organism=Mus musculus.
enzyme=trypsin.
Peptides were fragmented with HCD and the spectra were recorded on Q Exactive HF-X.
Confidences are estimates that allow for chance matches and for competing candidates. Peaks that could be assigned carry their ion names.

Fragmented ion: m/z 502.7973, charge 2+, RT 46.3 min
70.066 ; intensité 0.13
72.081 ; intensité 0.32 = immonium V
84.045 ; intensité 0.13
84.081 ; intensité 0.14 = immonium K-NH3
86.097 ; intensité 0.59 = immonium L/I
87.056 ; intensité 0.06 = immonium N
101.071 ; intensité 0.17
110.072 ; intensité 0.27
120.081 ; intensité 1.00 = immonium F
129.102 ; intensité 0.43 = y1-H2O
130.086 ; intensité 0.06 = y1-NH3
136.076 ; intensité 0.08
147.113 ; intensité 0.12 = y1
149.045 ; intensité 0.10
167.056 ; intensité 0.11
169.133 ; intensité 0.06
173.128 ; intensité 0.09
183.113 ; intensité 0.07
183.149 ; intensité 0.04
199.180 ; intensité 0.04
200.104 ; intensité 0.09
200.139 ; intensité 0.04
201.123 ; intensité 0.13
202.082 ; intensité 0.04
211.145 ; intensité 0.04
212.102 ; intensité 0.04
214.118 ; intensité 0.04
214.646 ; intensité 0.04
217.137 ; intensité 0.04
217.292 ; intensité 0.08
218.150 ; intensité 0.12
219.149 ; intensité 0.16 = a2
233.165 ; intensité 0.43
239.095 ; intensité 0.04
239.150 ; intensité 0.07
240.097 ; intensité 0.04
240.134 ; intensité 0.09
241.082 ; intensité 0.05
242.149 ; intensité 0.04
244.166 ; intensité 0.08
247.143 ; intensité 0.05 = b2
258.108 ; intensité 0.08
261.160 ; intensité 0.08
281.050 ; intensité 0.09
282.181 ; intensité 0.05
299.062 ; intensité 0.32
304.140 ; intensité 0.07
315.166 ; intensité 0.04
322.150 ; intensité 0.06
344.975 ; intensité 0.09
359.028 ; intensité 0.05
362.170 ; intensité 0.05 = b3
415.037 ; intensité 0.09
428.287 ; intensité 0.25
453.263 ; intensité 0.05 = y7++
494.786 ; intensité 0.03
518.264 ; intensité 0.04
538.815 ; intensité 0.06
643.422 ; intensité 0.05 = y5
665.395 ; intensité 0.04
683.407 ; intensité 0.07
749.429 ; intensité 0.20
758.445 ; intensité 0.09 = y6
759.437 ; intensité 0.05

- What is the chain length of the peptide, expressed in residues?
  A total of 8 residues.

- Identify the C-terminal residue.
  Lysine, K.

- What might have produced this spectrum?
  VFDLLNRK, probability 98%